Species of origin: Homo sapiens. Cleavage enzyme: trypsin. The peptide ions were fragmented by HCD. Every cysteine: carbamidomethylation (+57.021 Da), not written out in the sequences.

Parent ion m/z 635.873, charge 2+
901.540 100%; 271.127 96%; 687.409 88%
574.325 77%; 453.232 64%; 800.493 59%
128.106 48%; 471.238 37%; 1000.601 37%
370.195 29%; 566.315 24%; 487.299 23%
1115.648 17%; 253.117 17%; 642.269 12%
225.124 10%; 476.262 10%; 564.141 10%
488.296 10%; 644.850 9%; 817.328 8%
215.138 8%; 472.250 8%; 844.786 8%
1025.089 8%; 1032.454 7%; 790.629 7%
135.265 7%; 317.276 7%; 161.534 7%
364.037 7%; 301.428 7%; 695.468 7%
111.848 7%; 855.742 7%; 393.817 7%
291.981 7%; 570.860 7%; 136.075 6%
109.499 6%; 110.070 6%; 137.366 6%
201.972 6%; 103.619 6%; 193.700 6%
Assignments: 487.299: y4, 574.325: y5, 687.409: y6, 800.493: y7, 901.540: y8, 1000.601: y9, 271.127: b2, 370.195: b3, 471.238: b4, 253.117: b2-H2O, 453.232: b4-H2O, 566.315: b5-H2O, 128.106: a1, 215.138: int. TI
Proposed peptides:
- [+42.0106]-LDVTILSPSRK (prob. 99%)
Elemental formula: C56H99N15O18
Cleavages seen: 6 of 10
Measured neutral mass: 1269.731 Da
Residues the ladder does not order: L1-D2, P8-K11